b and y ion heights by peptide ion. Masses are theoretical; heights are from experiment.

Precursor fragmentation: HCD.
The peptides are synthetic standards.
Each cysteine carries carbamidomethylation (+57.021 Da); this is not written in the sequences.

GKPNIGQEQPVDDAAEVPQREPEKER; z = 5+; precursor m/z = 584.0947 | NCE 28
175.119 <2> y1
186.124 <19> b2
283.176 <1> b3
284.166 <1> b6++
315.170 <1> y7+++
329.680 <1> y5++
348.195 <2> b7++
390.207 <9> y9+++
397.219 <2> b4
412.717 <5> b8++
423.230 <3> y10+++
432.257 <1> y3
466.244 <1> y11+++
472.251 <1> y7++
476.746 <4> b9++
489.923 <2> y12+++
510.303 <6> b5
513.602 <2> y13+++
525.272 <1> b10++
536.281 <1> y8++
551.945 <2> y14+++
561.299 <1> y4
567.325 <2> b6
574.807 <1> b11++
584.807 <82> y9++
590.287 <9> y15+++
623.310 <4> y16+++
632.320 <1> b12++
634.341 <10> y10++
655.661 <100> y17+++
658.352 <2> y5
689.833 <1> b13++
695.383 <7> b7
698.863 <10> y11++
725.352 <1> b14++
734.381 <11> y12++
760.871 <1> b15++
769.900 <7> y13++
824.426 <7> b8
827.413 <6> y14++
884.927 <24> y15++
934.461 <5> y16++
952.485 <5> b9
982.987 <3> y17++

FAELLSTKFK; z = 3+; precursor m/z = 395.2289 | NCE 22
147.113 <6> y1
219.113 <28> b2
262.166 <1> y4++
294.181 <5> y2
305.682 <7> y5++
348.155 <11> b3
362.224 <7> y6++
418.766 <20> y7++
422.276 <4> y3
445.753 <1> b8++
461.239 <9> b4
483.287 <56> y8++
518.805 <100> y9++
523.324 <10> y4
574.324 <2> b5
610.356 <36> y5
723.440 <20> y6
836.524 <8> y7
890.498 <1> b8
965.567 <1> y8

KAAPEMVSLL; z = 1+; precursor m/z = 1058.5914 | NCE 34
200.139 <3> b2
245.186 <5> y2
271.176 <43> b3
332.218 <4> y3
368.229 <5> b4
497.272 <41> b5
628.312 <70> b6
727.381 <100> b7
788.422 <40> y7
814.413 <43> b8
859.459 <9> y8
927.497 <48> b9

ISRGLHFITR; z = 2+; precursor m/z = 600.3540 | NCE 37
175.119 <100> y1
201.123 <23> b2
276.167 <16> y2
332.698 <29> b6++
337.193 <17> y5++
357.224 <12> b3
389.251 <10> y3
406.232 <40> b7++
462.774 <9> b8++
536.319 <23> y4
543.812 <11> y9++
664.389 <29> b6
673.378 <26> y5
786.462 <9> y6
811.457 <19> b7
843.484 <45> y7
924.541 <12> b8

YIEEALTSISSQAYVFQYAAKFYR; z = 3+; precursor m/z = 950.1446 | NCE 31
175.119 <23> y1
277.155 <66> b2
338.182 <22> y2
406.197 <38> b3
485.251 <41> y3
535.240 <26> b4
597.309 <8> y9++
606.277 <40> b5
613.346 <19> y4
646.843 <11> y10++
684.383 <26> y5
719.361 <15> b6
728.375 <7> y11++
755.420 <32> y6
763.893 <10> y12++
820.409 <10> b7
827.922 <8> y13++
871.438 <29> y14++
914.954 <70> y15++
918.483 <42> y7
971.497 <39> y16++
1015.013 <61> y17++
1046.542 <38> y8
1065.536 <100> y18++
1122.078 <42> y19++
1157.597 <36> y20++
1193.610 <76> y9
1194.589 <51> b11
1222.118 <21> y21++
1286.640 <38> y22++
1292.679 <41> y10
1455.742 <46> y11
1526.779 <35> y12
1655.816 <9> b15
1741.870 <7> y14
1828.902 <10> y15

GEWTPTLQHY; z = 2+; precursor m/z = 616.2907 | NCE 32
182.081 <29> y1
187.071 <12> b2
319.140 <36> y2
373.151 <12> b3
379.695 <18> y6++
447.199 <7> y3
474.198 <12> b4
560.283 <10> y4
661.330 <12> y5
758.383 <100> y6
859.431 <21> y7
1045.510 <6> y8

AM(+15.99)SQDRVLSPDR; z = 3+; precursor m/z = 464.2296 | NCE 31
175.119 <23> y1
194.103 <2> y3++
219.080 <4> b2
290.146 <1> y2
387.199 <9> y3
421.746 <8> y7++
459.229 <3> b8++
474.231 <12> y4
479.259 <7> y8++
543.289 <10> y9++
586.805 <100> y10++
587.315 <58> y5
660.322 <12> y11++
686.383 <2> y6
804.367 <1> b7

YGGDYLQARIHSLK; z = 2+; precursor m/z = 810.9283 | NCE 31
147.113 <35> y1
221.092 <16> b2
260.197 <25> y2
278.114 <11> b3
347.229 <77> y3
393.140 <58> b4
476.788 <3> y8++
484.288 <31> y4
512.746 <4> b9++
533.330 <7> y9++
556.204 <17> b5
597.372 <11> y5
614.862 <78> y10++
637.817 <36> b11++
669.288 <10> b6
681.333 <100> b12++
700.886 <26> y12++
729.397 <58> y13++
737.875 <43> b13++
753.473 <23> y6
797.346 <7> b7
824.510 <54> y7
868.384 <3> b8
952.569 <70> y8
1024.485 <27> b9
1065.653 <44> y9
1137.569 <29> b10
1228.716 <19> y10
1274.628 <55> b11
1361.660 <15> b12
1400.765 <5> y12
1457.786 <11> y13
1474.744 <5> b13